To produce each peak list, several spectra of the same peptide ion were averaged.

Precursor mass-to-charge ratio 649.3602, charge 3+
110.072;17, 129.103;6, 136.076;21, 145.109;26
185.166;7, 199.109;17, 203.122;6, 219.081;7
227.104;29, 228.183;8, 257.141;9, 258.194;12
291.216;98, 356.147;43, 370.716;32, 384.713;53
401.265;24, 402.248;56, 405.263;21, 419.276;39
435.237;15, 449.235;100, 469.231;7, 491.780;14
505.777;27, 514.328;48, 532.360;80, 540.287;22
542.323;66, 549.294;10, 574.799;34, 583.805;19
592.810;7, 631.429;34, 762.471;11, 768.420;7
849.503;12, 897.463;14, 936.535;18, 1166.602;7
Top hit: (+144.10)-LFHPEEISSMVLQK(+144.10)
Reliability: 0.99
Competing matches: none in contention
PTMs: an iTRAQ 4-plex tag on the N-terminus and an iTRAQ 4-plex tag on K14
Intensity explained: 86%
Bonds covered: 12 of 13
Order not shown by the fragments: P4-E5
Annotated peaks: b6^2 (449.235) | y1 (291.216) | y3 (532.360) | b3 (542.323) | y2-17 (402.248) | b5^2 (384.713) | a3 (514.328) | int. PEE (356.147) | y2 (419.276) | y4 (631.429) | int. PE (227.104) | b7^2 (505.777) | cleaved tag (145.109) | y2-18 (401.265) | b8-18^2 (540.287) | b2 (405.263) | b9-18^2 (583.805) | y7 (936.535) | int. PE-28 (199.109) | Imm-H (110.072) | b6 (897.463) | y6 (849.503) | b1 (258.194) | y5 (762.471) | b8^2 (549.294) | b9^2 (592.810) | int. PEEI (469.231) | b5 (768.420) | int. SM (219.081) | b9-18 (1166.602)

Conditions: The sample under study is from Plasmodium falciparum. MS2 fragmentation method: HCD.